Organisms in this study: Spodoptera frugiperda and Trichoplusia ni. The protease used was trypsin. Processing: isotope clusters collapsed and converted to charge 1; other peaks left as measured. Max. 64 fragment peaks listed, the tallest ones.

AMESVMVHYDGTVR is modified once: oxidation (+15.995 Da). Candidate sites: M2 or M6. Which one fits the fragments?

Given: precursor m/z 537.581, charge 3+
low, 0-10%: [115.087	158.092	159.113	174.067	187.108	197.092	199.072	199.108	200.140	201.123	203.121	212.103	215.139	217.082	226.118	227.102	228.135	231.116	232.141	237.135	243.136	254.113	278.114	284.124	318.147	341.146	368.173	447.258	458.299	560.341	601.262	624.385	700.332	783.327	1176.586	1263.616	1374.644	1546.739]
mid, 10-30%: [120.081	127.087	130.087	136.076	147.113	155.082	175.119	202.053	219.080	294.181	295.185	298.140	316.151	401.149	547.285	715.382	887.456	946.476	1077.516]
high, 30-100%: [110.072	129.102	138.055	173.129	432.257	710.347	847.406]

What is seen for b2 at 219.080, y9 at 1077.516 and y11 at 1263.616 fits M2 and does not fit M6. site: M2 | peptide: AM[+15.9949]ESVMVHYDGTVR.

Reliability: 99%
Annotated peaks:
- 847.406: y7
- 110.072: Imm-H
- 710.347: y6
- 432.257: y4
- 173.129: int TV-CO
- 175.119: y1
- 946.476: y8
- 136.076: Imm-Y
- 155.082: b2-CH4SO
- 1077.516: y9
- 547.285: y5
- 298.140: int ESV-H2O
- 219.080: b2
- 316.151: int ESV
- 700.332: b7-CH4SO
- 159.113: int SV-CO
- 201.123: int TV
- 187.108: int SV
- 1263.616: y11
- 199.072: int ES-H2O
- 203.121: int VM-CO
- 318.147: int SVM
- 284.124: b3-CH4SO
- 368.173: int MVH
- 1176.586: y10
- 237.135: int VH
- 158.092: y1-NH3
- 601.262: b6-CH4SO
- 217.082: int ES
- 231.116: int VM
- 1374.644: y12-H2O